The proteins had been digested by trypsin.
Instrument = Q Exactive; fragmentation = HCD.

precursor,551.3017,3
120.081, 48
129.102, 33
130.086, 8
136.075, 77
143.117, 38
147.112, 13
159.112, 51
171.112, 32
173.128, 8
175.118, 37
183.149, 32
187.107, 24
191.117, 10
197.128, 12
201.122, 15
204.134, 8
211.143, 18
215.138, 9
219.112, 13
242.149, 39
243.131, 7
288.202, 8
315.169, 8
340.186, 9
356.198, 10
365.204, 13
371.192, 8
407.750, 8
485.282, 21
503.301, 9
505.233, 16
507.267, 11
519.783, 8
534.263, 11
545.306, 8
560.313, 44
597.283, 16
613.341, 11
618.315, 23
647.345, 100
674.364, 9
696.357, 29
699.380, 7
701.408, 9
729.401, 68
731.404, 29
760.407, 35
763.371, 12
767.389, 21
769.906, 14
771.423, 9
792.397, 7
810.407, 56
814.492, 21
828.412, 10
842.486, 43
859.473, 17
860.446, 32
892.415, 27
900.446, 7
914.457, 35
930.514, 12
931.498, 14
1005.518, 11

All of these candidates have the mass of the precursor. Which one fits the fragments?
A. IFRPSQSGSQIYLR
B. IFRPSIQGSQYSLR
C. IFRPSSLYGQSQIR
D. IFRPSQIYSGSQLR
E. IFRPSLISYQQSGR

D
Matched ions (b and y): 6 for A, 6 for B, 5 for C, 10 for D and 3 for E.

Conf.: confident
Assigned peaks: immonium F = 120.081, immonium Y = 136.075, y1 = 175.118, int. QI = 242.149, y2 = 288.202, y6-H2O 2+ = 315.169, b6-H2O 2+ = 356.198, b6 2+ = 365.204, y4-H2O = 485.282, y5 = 560.313, y11 2+ = 618.315, y6 = 647.345, a6 = 701.408, b6 = 729.401, y13 2+ = 769.906, y7-H2O = 792.397, y7 = 810.407, a7 = 814.492, b7 = 842.486